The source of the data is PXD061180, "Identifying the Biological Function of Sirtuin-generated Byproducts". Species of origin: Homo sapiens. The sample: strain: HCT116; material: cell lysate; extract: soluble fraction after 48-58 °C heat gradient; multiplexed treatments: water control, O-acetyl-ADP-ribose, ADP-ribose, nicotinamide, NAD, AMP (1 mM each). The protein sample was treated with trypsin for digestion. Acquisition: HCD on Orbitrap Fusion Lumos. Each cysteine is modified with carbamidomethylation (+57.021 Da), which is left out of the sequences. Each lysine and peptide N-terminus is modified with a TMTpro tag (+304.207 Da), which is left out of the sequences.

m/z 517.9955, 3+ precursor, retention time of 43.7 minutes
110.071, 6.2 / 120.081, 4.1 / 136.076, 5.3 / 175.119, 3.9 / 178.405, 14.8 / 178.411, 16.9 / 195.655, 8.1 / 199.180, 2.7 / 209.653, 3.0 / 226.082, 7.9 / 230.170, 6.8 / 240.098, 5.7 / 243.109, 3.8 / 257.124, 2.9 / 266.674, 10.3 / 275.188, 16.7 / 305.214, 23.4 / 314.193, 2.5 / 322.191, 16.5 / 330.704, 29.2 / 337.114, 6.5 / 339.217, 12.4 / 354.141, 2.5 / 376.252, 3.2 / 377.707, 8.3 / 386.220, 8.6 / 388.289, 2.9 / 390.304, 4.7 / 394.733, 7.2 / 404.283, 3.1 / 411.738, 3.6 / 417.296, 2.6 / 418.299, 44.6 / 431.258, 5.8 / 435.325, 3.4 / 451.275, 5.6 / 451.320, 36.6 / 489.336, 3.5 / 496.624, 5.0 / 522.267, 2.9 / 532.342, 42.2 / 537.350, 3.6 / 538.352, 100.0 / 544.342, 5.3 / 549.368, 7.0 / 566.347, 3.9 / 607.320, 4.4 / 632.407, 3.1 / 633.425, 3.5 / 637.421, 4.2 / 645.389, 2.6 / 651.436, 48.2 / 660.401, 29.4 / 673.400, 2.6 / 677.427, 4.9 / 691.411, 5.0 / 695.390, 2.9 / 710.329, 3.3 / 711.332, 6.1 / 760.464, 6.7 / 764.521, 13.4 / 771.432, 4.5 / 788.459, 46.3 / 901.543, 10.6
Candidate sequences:
1. LNQQLLSK	0.99
Modifications: only the fixed ones
Molecular formula: C57[13C]14H124N14[15N]4O19
Monoisotopic mass: 1550.9641 Da
Precursor mass error: +0.4 ppm
Backbone bonds with an ion: 7 of 7
Species: Homo sapiens
Order taken from the database: none
Fragment annotation:
110.071, 6.2 = unassigned / 120.081, 4.1 = unassigned / 136.076, 5.3 = unassigned / 175.119, 3.9 = unassigned / 178.405, 14.8 = unassigned / 178.411, 16.9 = unassigned / 195.655, 8.1 = unassigned / 199.180, 2.7 = unassigned / 209.653, 3.0 = unassigned / 226.082, 7.9 = unassigned / 230.170, 6.8 = unassigned / 240.098, 5.7 = unassigned / 243.109, 3.8 = int NQ / 257.124, 2.9 = int QQ / 266.674, 10.3 = unassigned / 275.188, 16.7 = unassigned / 305.214, 23.4 = cleaved tag / 314.193, 2.5 = unassigned / 322.191, 16.5 = unassigned / 330.704, 29.2 = unassigned / 337.114, 6.5 = unassigned / 339.217, 12.4 = unassigned / 354.141, 2.5 = unassigned / 376.252, 3.2 = unassigned / 377.707, 8.3 = unassigned / 386.220, 8.6 = unassigned / 388.289, 2.9 = unassigned / 390.304, 4.7 = a1 / 394.733, 7.2 = unassigned / 404.283, 3.1 = unassigned / 411.738, 3.6 = unassigned / 417.296, 2.6 = unassigned / 418.299, 44.6 = b1 / 431.258, 5.8 = unassigned / 435.325, 3.4 = unassigned / 451.275, 5.6 = unassigned / 451.320, 36.6 = y1 / 489.336, 3.5 = unassigned / 496.624, 5.0 = unassigned / 522.267, 2.9 = unassigned / 532.342, 42.2 = b2 / 537.350, 3.6 = unassigned / 538.352, 100.0 = y2 / 544.342, 5.3 = unassigned / 549.368, 7.0 = unassigned / 566.347, 3.9 = unassigned / 607.320, 4.4 = unassigned / 632.407, 3.1 = a3 / 633.425, 3.5 = y3-18 / 637.421, 4.2 = unassigned / 645.389, 2.6 = unassigned / 651.436, 48.2 = y3 / 660.401, 29.4 = b3 / 673.400, 2.6 = unassigned / 677.427, 4.9 = unassigned / 691.411, 5.0 = unassigned / 695.390, 2.9 = unassigned / 710.329, 3.3 = unassigned / 711.332, 6.1 = unassigned / 760.464, 6.7 = a4 / 764.521, 13.4 = y4 / 771.432, 4.5 = b4-17 / 788.459, 46.3 = b4 / 901.543, 10.6 = b5